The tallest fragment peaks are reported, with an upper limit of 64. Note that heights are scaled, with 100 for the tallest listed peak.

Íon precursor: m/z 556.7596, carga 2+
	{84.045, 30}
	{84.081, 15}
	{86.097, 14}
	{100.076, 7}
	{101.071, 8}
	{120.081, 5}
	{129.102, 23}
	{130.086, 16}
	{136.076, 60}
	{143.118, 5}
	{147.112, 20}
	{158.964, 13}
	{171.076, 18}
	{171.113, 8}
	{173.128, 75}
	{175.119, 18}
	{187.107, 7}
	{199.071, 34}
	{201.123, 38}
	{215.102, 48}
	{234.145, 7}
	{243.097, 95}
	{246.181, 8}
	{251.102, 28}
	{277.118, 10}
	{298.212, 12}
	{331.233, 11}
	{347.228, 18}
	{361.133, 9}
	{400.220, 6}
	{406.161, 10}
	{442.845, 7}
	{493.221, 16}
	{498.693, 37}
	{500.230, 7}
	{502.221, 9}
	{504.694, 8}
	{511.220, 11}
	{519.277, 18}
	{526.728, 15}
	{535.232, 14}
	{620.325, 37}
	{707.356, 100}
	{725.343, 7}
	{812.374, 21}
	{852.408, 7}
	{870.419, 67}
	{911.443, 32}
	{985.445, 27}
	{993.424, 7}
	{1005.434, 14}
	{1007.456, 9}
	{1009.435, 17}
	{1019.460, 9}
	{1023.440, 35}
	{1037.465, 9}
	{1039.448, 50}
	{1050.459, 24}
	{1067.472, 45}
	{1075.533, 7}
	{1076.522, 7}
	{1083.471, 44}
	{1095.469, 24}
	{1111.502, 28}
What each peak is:
y1 +K 147.112
y2 +V 246.181
y3 +T 347.228
y5 +GD 519.277
y6 +T 620.325
y7 +S 707.356
y8 +Y 870.419
y9 +D 985.445
y9²⁺ 493.221
b2 +(+26)-TD 243.097
b3 +Y 406.161
y1-H2O 129.102
y1-NH3 130.086
y8-H2O 852.408
a1 100.076
a2 215.102
STGD internal 361.133
imm. K-NH3 84.081
imm. Y 136.076
Ranking:
- (+26)-TDYSTGDTVK | 0.80
Precursor neutral mass: 1111.505 Da

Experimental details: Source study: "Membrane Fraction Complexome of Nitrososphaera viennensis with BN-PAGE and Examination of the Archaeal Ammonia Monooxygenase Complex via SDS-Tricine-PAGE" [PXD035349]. This sample is of Nitrososphaera viennensis EN76 origin. Experimental condition: strain: EN76; material: membrane fraction; medium: freshwater medium with ammonium chloride and pyruvate; setting: continuous bioreactor culture; extract: n-dodecyl-beta-D-maltoside solubilised membrane proteins, gel bands. Protease: trypsin. MS/MS acquired on Q Exactive HF. The software merged each recognised isotope cluster into one peak at charge 1.